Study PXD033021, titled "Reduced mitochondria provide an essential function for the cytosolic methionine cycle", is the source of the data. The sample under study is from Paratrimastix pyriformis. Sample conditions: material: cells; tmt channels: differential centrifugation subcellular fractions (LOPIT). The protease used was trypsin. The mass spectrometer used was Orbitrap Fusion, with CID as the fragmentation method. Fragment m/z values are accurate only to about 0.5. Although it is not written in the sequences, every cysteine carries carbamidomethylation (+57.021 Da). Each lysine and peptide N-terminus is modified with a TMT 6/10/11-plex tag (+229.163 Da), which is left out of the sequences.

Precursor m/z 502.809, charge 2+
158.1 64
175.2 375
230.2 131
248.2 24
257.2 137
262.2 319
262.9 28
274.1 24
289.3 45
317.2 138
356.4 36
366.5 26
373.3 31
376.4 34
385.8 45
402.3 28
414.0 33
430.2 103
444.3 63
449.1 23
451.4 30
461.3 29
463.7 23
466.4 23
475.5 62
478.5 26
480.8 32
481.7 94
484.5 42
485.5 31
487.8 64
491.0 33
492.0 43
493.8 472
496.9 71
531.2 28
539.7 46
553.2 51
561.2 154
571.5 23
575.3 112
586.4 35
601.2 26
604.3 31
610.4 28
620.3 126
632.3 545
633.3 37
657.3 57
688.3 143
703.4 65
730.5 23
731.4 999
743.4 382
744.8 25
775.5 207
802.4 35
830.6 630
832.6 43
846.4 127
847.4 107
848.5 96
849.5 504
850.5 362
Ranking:
1. SLMAVVR 99%
Molecular formula: C41[13C]4H82N11[15N]O11S
Monoisotopic mass: 1003.6051 Da
Matched intensity: 54%
Bonds covered: 6 of 6
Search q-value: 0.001
Species: Paratrimastix pyriformis
Measured neutral mass: 1003.603 Da
Residues whose order the peaks leave open: none
Assignments: 158.1: y_1-NH3 | 175.2: y_1 | 257.2: y_2-NH3 | 274.1: y_2 | 289.3: a_1 | 317.2: b_1 | 373.3: y_3 | 402.3: a_2 | 430.2: b_2 | 444.3: y_4 | 493.8: precursor-H2O 2+ | 561.2: b_3 | 575.3: y_5 | 604.3: a_4 | 632.3: b_4 | 633.3: b_4 iso1 | 688.3: y_6 | 703.4: a_5 | 731.4: b_5 | 802.4: a_6 | 830.6: b_6